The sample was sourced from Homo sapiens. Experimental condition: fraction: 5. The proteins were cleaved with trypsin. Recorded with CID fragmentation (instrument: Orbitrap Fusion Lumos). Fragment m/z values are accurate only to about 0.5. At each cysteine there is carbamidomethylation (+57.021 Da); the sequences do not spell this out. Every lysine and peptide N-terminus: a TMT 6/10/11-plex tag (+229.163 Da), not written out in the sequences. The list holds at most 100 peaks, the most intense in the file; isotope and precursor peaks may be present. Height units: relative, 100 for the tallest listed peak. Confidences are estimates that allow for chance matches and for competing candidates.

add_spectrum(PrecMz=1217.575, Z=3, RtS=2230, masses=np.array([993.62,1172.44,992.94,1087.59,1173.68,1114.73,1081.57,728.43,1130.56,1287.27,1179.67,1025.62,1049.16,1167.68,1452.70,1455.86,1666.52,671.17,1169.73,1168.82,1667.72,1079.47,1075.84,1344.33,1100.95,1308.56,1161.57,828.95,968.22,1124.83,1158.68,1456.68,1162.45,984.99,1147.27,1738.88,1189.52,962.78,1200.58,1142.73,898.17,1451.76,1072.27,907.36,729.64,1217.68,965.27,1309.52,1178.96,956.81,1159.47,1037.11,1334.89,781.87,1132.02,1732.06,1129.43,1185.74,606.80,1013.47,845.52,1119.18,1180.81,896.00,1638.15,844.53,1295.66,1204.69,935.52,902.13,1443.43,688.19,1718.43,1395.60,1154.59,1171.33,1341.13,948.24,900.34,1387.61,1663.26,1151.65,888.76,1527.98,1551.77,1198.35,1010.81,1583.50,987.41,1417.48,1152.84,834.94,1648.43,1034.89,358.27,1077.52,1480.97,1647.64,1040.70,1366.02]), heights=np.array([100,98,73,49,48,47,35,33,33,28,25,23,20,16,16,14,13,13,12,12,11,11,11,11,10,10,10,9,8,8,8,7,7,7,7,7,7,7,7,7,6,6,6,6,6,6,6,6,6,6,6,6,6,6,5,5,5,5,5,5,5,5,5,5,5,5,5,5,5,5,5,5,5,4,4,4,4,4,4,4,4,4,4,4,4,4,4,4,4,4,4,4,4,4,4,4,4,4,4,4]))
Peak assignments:
* 1172.44 = b(16)^2+
* 992.94 = b(12)^2+
* 1087.59 = b(25)^3+
* 1114.73 = b(15)^2+
* 728.43 = b(9)^2+
* 1130.56 = b(26)^3+
* 1025.62 = b(23)^3+
* 1049.16 = b(24)^3+
* 1455.86 = b(9)
* 1666.52 = y(16)
* 671.17 = b(8)^2+
* 1667.72 = y(16) isotope
* 1079.47 = y(10)
* 1308.56 = y(12)
* 1456.68 = b(9) isotope
* 1189.52 = y(11)-H2O
* 1451.76 = b(21)^2+
* 965.27 = y(9)
* 1309.52 = y(12) isotope
* 844.53 = b(3)
* 358.27 = b(1)
* 1040.70 = b(5)
Best hit: QEKPVNGEDKGDSGVDTQNSEGNADEED
Reliability: 99%
Not ruled out: none in contention
Modifications: only the fixed ones; Theoretical neutral mass: 3649.7072 Da; Bond coverage: 15 of 27; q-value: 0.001; Species: Homo sapiens; Neutral mass: 3649.703 Da; Termini: one end was not made by the enzyme; Order taken from the database: E2-K3, P4-V5, N6-E8, K10-D12, S13-V15, T17-Q18, S20-E21, G22-N23, E27-D28